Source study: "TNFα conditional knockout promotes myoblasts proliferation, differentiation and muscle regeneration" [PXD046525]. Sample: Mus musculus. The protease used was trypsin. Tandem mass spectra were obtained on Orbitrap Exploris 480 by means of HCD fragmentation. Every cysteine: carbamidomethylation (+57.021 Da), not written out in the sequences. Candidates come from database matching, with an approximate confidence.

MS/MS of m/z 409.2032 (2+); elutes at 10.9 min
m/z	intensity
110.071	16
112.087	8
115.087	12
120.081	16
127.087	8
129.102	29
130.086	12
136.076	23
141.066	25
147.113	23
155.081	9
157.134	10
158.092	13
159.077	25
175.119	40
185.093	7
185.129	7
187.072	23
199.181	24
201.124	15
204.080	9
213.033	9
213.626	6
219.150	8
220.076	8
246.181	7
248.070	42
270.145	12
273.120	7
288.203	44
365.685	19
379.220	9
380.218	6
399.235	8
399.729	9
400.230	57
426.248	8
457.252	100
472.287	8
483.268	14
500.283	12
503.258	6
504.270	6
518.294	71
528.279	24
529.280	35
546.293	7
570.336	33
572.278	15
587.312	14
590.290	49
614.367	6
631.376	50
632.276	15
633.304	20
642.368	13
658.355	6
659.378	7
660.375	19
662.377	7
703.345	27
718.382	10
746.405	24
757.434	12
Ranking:
* SCLPGQR (strong)
Monoisotopic mass: 816.3912 Da
Precursor mass error: +0.8 ppm
Matched intensity: 21%
Organism: Mus musculus
Cleavage: one end was not made by the enzyme
Order taken from the database: P4-Q6
Explained peaks:
ion	m/z
Imm-R-NH3	112.087
y(1)-NH3	158.092
y(1)	175.119
a(2)	220.076
b(2)	248.070
y(6)++	365.685
y(4)	457.252
y(5)	570.336